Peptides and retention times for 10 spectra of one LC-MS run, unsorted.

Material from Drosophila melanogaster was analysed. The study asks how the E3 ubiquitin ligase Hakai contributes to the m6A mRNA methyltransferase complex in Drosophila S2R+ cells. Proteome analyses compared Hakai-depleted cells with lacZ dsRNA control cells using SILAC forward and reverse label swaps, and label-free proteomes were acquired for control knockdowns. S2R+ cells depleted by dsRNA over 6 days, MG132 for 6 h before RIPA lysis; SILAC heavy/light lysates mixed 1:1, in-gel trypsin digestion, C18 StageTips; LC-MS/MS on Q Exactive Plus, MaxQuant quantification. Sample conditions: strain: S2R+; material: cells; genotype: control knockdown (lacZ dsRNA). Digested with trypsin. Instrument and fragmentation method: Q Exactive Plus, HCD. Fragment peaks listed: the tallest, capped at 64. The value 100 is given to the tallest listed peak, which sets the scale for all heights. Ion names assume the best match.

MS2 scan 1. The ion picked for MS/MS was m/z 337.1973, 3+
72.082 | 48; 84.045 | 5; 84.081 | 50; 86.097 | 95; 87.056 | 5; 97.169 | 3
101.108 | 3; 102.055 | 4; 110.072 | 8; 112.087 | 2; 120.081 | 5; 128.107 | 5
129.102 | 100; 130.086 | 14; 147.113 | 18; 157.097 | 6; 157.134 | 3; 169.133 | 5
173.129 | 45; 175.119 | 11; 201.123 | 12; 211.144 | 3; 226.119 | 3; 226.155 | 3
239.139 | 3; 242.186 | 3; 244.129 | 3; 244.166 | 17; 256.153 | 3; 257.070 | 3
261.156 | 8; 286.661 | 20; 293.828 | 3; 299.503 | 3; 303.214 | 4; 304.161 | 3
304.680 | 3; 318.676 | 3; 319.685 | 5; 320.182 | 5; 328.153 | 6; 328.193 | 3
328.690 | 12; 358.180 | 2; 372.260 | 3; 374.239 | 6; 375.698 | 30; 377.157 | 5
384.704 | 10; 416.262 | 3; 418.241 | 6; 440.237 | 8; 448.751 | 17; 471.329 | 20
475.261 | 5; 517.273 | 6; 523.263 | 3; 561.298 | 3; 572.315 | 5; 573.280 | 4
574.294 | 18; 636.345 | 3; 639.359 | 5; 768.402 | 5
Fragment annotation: y1 at 147.113 | y2 at 261.156 | y3 at 374.239 | y4(2+) at 256.153 | y6 at 639.359 | y6(2+) at 320.182 | y7 at 768.402 | y7(2+) at 384.704 | y8(2+) at 448.751 | y8(3+) at 299.503 | b2 at 242.186 | b6 at 636.345 | b6(2+) at 318.676 | y1-H2O at 129.102 | y1-NH3 at 130.086 | y2-NH3 at 244.129 | y7-H2O(2+) at 375.698 | y8-NH3(2+) at 440.237 | Imm-E-H2O at 84.045 | Imm-K-NH3 at 84.081 | Imm-L/I at 86.097 | Imm-N at 87.056 | Imm-K at 101.108 | Imm-E at 102.055 | Imm-H at 110.072
Top hit: LKEGAHINK
Chance of being right: 99%
Retention time: 13.6 min

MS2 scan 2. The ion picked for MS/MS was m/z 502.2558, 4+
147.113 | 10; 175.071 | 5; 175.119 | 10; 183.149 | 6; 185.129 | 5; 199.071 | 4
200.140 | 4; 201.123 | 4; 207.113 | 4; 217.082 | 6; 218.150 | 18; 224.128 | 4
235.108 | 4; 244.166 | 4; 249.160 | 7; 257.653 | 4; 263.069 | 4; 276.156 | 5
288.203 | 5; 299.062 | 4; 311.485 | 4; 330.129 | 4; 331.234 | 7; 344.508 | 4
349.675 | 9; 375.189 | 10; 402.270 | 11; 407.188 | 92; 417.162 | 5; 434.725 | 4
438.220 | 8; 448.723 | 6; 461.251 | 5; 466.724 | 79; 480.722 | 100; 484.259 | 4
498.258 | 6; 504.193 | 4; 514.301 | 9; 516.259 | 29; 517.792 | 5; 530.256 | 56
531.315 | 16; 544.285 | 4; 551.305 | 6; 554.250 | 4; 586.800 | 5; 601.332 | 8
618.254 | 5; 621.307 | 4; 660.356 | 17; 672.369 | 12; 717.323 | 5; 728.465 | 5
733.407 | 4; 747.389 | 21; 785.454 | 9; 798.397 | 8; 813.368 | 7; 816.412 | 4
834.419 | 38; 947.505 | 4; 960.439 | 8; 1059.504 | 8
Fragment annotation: y1 at 147.113 | y2 at 218.150 | y3 at 331.234 | y4 at 402.270 | y5 at 531.315 | y6 at 660.356 | y7 at 747.389 | y8 at 834.419 | y9 at 947.505 | b4 at 438.220 | b5 at 551.305 | b5(2+) at 276.156 | b6(2+) at 349.675 | b7 at 813.368 | b7(2+) at 407.188 | b8 at 960.439 | b8(2+) at 480.722 | b9 at 1059.504 | b9(2+) at 530.256 | b10(2+) at 586.800 | y2-H2O at 200.140 | y2-NH3 at 201.123 | y8-H2O at 816.412 | b11-H2O(2+) at 621.307 | internal SS at 175.071 | internal AI at 185.129 | internal SE-H2O at 199.071 | internal SE at 217.082 | internal M(ox)D at 263.069 | internal EEA at 330.129 | internal SEEA at 417.162
Top hit: RSGHIM(ox)DFVISSEEAIAK
Chance of being right: 99%
Retention time: 131.4 min

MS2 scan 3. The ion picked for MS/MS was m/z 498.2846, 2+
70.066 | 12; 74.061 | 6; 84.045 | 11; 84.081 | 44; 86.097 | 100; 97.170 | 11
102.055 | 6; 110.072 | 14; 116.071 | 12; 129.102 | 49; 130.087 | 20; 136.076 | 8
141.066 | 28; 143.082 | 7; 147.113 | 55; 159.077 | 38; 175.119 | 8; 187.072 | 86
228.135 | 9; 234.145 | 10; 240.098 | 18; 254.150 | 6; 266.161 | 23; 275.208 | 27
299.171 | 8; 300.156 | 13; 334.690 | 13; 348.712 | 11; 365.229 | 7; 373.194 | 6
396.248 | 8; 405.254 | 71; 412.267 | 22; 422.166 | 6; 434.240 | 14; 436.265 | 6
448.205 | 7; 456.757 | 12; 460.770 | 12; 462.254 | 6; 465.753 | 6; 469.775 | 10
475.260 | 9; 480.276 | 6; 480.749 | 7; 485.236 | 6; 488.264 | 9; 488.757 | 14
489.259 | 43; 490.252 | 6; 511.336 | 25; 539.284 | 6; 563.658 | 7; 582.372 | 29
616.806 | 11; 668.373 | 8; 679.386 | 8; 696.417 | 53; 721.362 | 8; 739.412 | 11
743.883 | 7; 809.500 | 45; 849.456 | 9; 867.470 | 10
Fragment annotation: y1 at 147.113 | y2 at 275.208 | y3 at 412.267 | y4 at 511.336 | y5 at 582.372 | y6 at 696.417 | y6(2+) at 348.712 | y7 at 809.500 | y7(2+) at 405.254 | y8(2+) at 469.775 | b2 at 187.072 | b3 at 300.156 | b5 at 485.236 | b7 at 721.362 | b8 at 849.456 | y1-H2O at 129.102 | y1-NH3 at 130.087 | y6-NH3 at 679.386 | y8-H2O(2+) at 460.770 | a2 at 159.077 | internal LN at 228.135 | internal HK at 266.161 | internal LNA at 299.171 | internal VHK at 365.229 | internal AVHK at 436.265 | Imm-E-H2O at 84.045 | Imm-K-NH3 at 84.081 | Imm-L/I at 86.097 | Imm-E at 102.055 | Imm-H at 110.072
Top hit: GELNAVHKK
Chance of being right: 99%
Retention time: 13.0 min

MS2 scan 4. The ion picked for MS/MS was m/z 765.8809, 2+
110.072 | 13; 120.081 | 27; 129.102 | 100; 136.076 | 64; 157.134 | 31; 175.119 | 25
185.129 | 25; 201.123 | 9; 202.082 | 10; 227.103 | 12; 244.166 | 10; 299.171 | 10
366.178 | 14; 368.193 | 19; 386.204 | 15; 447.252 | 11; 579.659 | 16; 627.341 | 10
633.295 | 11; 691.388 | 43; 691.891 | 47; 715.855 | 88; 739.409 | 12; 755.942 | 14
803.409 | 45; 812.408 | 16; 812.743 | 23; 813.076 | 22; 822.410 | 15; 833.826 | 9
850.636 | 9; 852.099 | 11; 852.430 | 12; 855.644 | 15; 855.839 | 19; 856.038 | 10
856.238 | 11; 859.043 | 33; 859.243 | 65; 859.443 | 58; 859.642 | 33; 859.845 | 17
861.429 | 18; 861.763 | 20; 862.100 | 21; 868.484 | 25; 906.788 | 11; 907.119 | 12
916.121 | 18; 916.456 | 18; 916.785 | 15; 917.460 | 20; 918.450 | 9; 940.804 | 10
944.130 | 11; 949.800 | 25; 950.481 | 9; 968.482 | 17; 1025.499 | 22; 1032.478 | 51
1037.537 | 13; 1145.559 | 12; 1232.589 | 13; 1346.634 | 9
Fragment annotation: y1 at 175.119 | y7 at 803.409 | y9 at 1032.478 | y10 at 1145.559 | y11 at 1232.589 | y12 at 1346.634 | b2 at 185.129 | b3 at 299.171 | b4 at 386.204 | y7-CH4SO at 739.409 | y9-CH4SO at 968.482 | b4-H2O at 368.193 | a2 at 157.134
Top hit: AINSLDNPM(ox)ADVVR
Chance of being right: 99%
Retention time: 102.4 min

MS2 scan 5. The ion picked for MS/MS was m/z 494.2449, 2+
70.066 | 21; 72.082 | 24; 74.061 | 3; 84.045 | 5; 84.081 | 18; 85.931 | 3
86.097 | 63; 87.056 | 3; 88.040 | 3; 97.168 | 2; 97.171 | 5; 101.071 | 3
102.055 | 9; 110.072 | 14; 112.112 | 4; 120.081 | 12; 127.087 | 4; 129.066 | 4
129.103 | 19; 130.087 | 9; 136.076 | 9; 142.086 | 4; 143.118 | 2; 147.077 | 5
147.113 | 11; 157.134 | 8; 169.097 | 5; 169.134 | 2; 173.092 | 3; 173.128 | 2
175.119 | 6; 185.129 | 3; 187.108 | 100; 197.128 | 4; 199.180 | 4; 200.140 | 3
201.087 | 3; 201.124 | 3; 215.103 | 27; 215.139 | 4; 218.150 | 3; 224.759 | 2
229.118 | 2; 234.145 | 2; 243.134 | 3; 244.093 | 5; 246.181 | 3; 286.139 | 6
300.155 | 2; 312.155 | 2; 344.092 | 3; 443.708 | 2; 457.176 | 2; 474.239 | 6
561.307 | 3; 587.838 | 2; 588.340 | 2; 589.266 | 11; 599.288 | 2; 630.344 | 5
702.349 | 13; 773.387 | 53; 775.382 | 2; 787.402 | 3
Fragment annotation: y1 at 147.113 | y2 at 246.181 | y3 at 474.239 | y4 at 589.266 | y5 at 702.349 | y6 at 773.387 | b2 at 215.103 | b3 at 286.139 | y1-H2O at 129.103 | y1-NH3 at 130.087 | a1 at 88.040 | a2 at 187.108 | internal AI-CO at 157.134 | internal AI at 185.129 | internal ID-CO at 201.124 | internal ID at 229.118 | internal AID at 300.155 | internal DC(nem) at 344.092 | internal IDC(nem) at 457.176 | Imm-V at 72.082 | Imm-K-NH3 at 84.081 | Imm-L/I at 86.097
Top hit: DVAIDC(nem)VK
Chance of being right: 99%
Retention time: 109.6 min

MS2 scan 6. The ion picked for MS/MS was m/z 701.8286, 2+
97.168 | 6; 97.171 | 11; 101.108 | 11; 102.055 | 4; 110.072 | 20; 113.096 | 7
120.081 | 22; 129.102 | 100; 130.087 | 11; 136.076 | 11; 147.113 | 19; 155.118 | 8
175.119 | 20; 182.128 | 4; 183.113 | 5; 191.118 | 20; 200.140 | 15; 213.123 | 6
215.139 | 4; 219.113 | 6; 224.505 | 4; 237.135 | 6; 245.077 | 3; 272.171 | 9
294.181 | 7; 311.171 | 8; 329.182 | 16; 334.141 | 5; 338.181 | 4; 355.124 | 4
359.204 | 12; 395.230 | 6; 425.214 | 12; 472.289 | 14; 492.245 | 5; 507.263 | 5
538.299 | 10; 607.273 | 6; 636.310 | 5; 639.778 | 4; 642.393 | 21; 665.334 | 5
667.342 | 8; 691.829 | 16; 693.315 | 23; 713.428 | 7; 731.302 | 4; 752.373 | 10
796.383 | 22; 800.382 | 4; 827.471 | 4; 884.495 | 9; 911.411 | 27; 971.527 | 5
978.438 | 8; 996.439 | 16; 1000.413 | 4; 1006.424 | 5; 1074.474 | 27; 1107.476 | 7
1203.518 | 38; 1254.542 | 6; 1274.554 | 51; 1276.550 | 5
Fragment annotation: y1 at 175.119 | y2 at 338.181 | y3 at 425.214 | y4 at 538.299 | y5 at 667.342 | y6 at 796.383 | y7 at 911.411 | y8 at 1074.474 | y9 at 1203.518 | y10 at 1274.554 | b2 at 200.140 | b3 at 329.182 | b4 at 492.245 | b5 at 607.273 | b8 at 978.438 | b2-H2O at 182.128 | b2-NH3 at 183.113 | b3-H2O at 311.171 | a1 at 101.108 | p-NH3(2+) at 693.315 | internal DE at 245.077 | Imm-E at 102.055 | Imm-Y at 136.076
Top hit: KAEYDEEISYR
Chance of being right: 99%
Further peaks fit a co-eluting peptide: AYAHGGASDTSNSGNAGILSPR, 3+, precursor 701.67. Ions: y2 at 272.171 | y3 at 359.204 | y4 at 472.289 | y6 at 642.393 | y7 at 713.428 | y8 at 827.471 | y9 at 884.495 | y10 at 971.527
Retention time: 72.1 min

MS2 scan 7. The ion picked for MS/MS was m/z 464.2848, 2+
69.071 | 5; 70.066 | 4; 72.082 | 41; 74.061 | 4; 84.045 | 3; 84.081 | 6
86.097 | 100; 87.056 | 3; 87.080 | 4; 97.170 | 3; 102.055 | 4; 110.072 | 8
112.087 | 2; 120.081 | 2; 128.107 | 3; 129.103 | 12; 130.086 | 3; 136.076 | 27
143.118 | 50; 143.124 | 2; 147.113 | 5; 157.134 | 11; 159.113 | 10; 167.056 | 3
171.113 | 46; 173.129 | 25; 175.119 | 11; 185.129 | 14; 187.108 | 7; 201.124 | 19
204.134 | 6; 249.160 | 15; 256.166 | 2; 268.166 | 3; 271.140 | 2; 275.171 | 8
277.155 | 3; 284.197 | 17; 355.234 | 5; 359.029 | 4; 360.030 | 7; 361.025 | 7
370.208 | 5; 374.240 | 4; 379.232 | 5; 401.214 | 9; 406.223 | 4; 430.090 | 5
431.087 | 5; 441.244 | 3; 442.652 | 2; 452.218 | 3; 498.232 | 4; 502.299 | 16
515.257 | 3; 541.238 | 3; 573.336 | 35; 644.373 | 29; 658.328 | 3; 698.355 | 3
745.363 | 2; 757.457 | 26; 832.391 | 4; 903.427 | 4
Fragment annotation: y1 at 147.113 | y2 at 204.134 | y3 at 275.171 | y4 at 374.240 | y6 at 502.299 | y7 at 573.336 | y8 at 644.373 | y9 at 757.457 | y9(2+) at 379.232 | b2 at 171.113 | b3 at 284.197 | b4 at 355.234 | y1-H2O at 129.103 | y1-NH3 at 130.086 | y2-NH3 at 187.108 | a2 at 143.118 | internal LA-CO at 157.134 | internal LA at 185.129 | internal LAA at 256.166 | internal AAGA at 271.140 | Imm-V at 72.082 | Imm-K-NH3 at 84.081 | Imm-L/I at 86.097
Top hit: AVLAAGAVAGK
Chance of being right: 99%
Retention time: 65.8 min

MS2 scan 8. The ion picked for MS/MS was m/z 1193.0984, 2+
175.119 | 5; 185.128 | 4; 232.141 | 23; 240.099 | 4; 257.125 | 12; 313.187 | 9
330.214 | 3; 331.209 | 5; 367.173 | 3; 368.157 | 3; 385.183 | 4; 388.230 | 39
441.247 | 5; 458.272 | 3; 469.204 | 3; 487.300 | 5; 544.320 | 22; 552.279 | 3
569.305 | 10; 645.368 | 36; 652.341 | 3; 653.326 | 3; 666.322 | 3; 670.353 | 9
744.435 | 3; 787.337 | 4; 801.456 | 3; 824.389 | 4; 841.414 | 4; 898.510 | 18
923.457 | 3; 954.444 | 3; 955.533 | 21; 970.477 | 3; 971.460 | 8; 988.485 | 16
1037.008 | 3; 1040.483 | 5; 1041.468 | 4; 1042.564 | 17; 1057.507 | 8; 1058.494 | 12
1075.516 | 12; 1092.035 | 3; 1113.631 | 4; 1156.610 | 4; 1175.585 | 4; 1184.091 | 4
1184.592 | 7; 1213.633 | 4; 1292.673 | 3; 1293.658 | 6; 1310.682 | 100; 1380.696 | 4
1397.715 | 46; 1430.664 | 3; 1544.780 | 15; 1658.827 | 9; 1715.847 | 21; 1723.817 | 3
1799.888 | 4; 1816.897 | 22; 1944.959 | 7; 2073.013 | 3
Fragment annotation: y1 at 175.119 | y2 at 232.141 | y3 at 331.209 | y4 at 388.230 | y5 at 487.300 | y6 at 544.320 | y7 at 645.368 | y8 at 744.435 | y9 at 801.456 | y10 at 898.510 | y11 at 955.533 | y12 at 1042.564 | y13 at 1156.610 | y14 at 1213.633 | y15 at 1310.682 | y16 at 1397.715 | y17 at 1544.780 | y18 at 1658.827 | y19 at 1715.847 | y20 at 1816.897 | y21 at 1944.959 | y22 at 2073.013 | y22(2+) at 1037.008 | b2 at 185.128 | b3 at 313.187 | b4 at 441.247 | b5 at 569.305 | b6 at 670.353 | b8 at 841.414 | b9 at 988.485 | b10 at 1075.516 | b14 at 1430.664 | y15-H2O at 1292.673 | y15-NH3 at 1293.658 | y16-NH3 at 1380.696 | y23-H2O(2+) at 1092.035 | b5-NH3 at 552.279 | b6-H2O at 652.341 | b6-NH3 at 653.326 | b8-NH3 at 824.389 | b9-H2O at 970.477 | b9-NH3 at 971.460 | b10-H2O at 1057.507 | b10-NH3 at 1058.494 | b18-NH3 at 1723.817 | p-H2O(2+) at 1184.091 | p-NH3(2+) at 1184.592 | internal QQ at 257.125 | internal QQQ at 385.183
Top hit: AIQQQTGNFSPGNSGPGVTGVGVGR
Chance of being right: 99%
Retention time: 114.8 min

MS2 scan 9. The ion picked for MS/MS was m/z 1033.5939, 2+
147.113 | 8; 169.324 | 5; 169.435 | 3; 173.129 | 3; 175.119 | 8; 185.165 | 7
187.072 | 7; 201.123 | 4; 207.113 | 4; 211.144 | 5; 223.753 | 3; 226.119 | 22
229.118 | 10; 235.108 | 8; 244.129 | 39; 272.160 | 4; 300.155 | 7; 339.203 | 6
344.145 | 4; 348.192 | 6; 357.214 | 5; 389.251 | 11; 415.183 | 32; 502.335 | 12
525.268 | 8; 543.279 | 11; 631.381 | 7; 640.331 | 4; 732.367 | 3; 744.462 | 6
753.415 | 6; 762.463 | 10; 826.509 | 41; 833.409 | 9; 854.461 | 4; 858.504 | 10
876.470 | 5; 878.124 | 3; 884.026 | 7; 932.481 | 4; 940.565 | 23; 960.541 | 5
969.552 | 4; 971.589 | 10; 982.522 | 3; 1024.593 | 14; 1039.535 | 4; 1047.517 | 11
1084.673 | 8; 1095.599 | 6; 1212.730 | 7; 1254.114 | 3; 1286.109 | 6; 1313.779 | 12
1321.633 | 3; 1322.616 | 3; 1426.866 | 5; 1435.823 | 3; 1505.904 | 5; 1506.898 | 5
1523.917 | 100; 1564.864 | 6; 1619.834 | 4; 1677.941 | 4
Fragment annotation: y1 at 147.113 | y4 at 389.251 | y5 at 502.335 | y6 at 631.381 | y7 at 744.462 | y8 at 858.504 | y9 at 971.589 | y10 at 1084.673 | y11 at 1212.730 | y12 at 1313.779 | y13 at 1426.866 | y14 at 1523.917 | y14(2+) at 762.463 | y15(2+) at 826.509 | y16(2+) at 884.026 | y17(2+) at 940.565 | b2 at 187.072 | b3 at 300.155 | b4 at 415.183 | b5 at 543.279 | b6 at 640.331 | b7 at 753.415 | b8 at 854.461 | b9 at 982.522 | b10 at 1095.599 | b13 at 1435.823 | b14 at 1564.864 | b15 at 1677.941 | b18(2+) at 960.541 | y14-H2O at 1505.904 | y14-NH3 at 1506.898 | b5-H2O at 525.268 | a3 at 272.160 | p-H2O(2+) at 1024.593 | internal DI-CO at 201.123 | internal PL at 211.144 | internal DI at 229.118 | internal DK at 244.129 | internal DID at 344.145 | internal IDK at 357.214
Top hit: ADIDKPLTQLLNLELGGKK
Chance of being right: 99%
Retention time: 193.9 min

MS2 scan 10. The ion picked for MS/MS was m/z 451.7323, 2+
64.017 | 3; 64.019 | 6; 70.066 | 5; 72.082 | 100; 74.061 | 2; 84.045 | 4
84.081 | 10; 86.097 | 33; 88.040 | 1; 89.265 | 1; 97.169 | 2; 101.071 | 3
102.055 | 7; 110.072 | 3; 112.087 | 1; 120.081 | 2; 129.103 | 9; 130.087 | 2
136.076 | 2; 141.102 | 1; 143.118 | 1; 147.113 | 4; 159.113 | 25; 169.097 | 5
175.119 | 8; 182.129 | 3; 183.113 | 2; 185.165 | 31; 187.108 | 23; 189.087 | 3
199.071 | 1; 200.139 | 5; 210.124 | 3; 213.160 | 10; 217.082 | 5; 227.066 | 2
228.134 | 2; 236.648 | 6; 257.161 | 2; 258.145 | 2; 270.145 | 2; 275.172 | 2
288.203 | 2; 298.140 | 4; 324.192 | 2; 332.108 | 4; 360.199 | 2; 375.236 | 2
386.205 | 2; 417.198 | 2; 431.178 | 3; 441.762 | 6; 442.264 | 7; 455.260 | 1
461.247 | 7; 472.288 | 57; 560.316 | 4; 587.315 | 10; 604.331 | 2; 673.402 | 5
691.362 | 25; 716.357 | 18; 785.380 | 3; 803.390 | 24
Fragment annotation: y1 at 175.119 | y2 at 288.203 | y3 at 375.236 | y4 at 472.288 | y4(2+) at 236.648 | y5 at 587.315 | y6 at 716.357 | y7 at 803.390 | b2 at 187.108 | b4 at 431.178 | y4-NH3 at 455.260 | y4-NH3(2+) at 228.134 | y7-H2O at 785.380 | b2-H2O at 169.097 | b3-H2O at 298.140 | a2 at 159.113 | internal SE-CO at 189.087 | internal SE-H2O at 199.071 | internal SE at 217.082 | internal SED at 332.108 | Imm-P at 70.066 | Imm-V at 72.082 | Imm-E-H2O at 84.045 | Imm-L/I at 86.097 | Imm-D at 88.040 | Imm-E at 102.055 | Imm-R-NH3 at 112.087
Top hit: VSEDPSLR
Chance of being right: 99%
Retention time: 43.4 min